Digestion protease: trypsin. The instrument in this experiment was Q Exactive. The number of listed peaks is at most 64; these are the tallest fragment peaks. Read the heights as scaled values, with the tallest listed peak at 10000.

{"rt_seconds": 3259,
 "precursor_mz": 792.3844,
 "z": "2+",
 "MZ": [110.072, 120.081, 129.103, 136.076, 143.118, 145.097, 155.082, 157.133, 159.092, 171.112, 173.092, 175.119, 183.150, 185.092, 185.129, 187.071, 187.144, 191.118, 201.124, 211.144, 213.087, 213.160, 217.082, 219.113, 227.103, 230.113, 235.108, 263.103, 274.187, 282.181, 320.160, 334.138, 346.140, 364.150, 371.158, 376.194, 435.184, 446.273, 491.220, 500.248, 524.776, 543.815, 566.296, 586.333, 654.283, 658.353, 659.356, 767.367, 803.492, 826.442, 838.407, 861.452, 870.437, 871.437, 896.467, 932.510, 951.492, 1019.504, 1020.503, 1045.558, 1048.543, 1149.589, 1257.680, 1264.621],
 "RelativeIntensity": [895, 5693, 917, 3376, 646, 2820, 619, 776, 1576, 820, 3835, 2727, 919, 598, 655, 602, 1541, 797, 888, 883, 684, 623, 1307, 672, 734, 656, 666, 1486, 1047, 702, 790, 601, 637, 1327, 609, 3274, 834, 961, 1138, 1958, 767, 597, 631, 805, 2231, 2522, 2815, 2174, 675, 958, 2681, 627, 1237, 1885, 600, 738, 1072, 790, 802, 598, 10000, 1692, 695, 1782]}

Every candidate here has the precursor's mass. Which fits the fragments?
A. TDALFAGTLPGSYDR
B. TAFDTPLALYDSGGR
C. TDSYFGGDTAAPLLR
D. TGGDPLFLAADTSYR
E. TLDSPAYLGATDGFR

Option B, TAFDTPLALYDSGGR.

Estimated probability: 90%
Interpreted peaks: 120.081 = imm. F | 136.076 = imm. Y | 145.097 = a(2) | 155.082 = b(2)-18 | 157.133 = int. LA-28 | 173.092 = b(2) | 175.119 = y(1) | 183.150 = int. PL-28 | 185.129 = int. LA | 191.118 = int. AF-28 | 211.144 = int. PL | 217.082 = int. DT | 219.113 = int. AF | 235.108 = int. FD-28 | 263.103 = int. FD | 282.181 = int. PLA | 320.160 = b(3) | 334.138 = int. AFD | 346.140 = int. FDT-18 | 364.150 = int. FDT | 376.194 = y(4) | 435.184 = b(4) | 491.220 = y(5) | 524.776 = y(10)^2+ | 566.296 = y(11)-18^2+ | 654.283 = y(6) | 767.367 = y(7) | 838.407 = y(8) | 951.492 = y(9) | 1048.543 = y(10) | 1149.589 = y(11) | 1264.621 = y(12)